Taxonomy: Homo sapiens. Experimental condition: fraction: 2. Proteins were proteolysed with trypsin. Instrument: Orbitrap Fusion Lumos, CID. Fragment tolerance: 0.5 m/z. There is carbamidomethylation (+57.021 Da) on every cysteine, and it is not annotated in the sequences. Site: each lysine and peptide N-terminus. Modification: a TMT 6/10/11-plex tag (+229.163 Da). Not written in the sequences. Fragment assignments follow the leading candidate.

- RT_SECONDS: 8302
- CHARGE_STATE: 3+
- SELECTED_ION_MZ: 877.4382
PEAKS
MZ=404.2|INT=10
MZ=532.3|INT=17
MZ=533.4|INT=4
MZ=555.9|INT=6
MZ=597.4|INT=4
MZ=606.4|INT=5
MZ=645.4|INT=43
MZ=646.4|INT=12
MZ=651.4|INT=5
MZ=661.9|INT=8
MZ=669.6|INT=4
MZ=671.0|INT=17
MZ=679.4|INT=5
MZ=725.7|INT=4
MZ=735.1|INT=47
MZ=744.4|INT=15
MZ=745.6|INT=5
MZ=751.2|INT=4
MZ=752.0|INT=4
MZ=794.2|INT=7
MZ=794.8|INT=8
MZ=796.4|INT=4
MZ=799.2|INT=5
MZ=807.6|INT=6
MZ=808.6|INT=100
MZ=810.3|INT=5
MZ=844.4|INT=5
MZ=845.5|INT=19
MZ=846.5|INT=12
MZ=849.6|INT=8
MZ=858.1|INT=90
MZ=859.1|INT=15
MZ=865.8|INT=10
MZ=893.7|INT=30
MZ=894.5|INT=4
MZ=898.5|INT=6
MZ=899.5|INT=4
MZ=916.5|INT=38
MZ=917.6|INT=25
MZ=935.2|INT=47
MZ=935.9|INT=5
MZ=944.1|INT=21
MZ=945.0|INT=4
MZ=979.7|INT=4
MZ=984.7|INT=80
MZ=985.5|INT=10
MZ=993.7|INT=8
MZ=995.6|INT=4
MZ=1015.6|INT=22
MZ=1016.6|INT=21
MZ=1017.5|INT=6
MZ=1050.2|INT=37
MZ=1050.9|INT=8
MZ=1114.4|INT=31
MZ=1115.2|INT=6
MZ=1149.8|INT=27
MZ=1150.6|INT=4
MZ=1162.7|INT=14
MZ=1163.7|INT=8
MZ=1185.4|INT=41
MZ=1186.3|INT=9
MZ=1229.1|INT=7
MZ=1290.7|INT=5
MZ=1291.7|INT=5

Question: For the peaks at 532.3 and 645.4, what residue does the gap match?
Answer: The residue matching the gap of 113.1 is leucine or isoleucine (L/I), residue mass 113.1.

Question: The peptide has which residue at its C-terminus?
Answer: R, arginine.

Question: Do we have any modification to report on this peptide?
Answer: No, none to report.

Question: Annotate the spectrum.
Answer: {"404.2": "y4", "532.3": "y5 +Q", "645.4": "y6 +L", "744.4": "y7 +V", "845.5": "y8 +T", "916.5": "y9 +A", "1015.6": "y10 +V", "1162.7": "y11 +F", "1290.7": "y12 +Q", "796.4": "b6", "995.6": "b8 +AQ", "555.9": "b9^2 +D", "606.4": "b10^2 +T", "671.0": "b11^2 +E", "735.1": "b12^2 +Q", "808.6": "b13^2 +F", "858.1": "b14^2 +V", "893.7": "b15^2 +A", "944.1": "b16^2 +T", "993.7": "b17^2 +V", "1050.2": "b18^2 +L", "1114.4": "b19^2 +Q", "1149.8": "b20^2 +A", "1185.4": "b21^2 +A", "898.5": "y9-H2O", "661.9": "b11-H2O^2", "984.7": "b17-H2O^2", "533.4": "y5 M+1", "646.4": "y6 M+1", "745.6": "y7 M+1", "846.5": "y8 M+1", "917.6": "y9 M+1", "1163.7": "y11 M+1"}

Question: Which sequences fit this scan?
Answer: DGHADAAQDTEQFVATVLQAASR, very high, 99%

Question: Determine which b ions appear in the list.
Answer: b6, b8, b9, b10, b11, b12, b13, b14, b15, b16, b17, b18, b19, b20 and b21.

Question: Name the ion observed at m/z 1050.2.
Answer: m/z 1050.2 is b18^2: the first 18 residues (DGHADAAQDTEQFVATVL), charge 2+.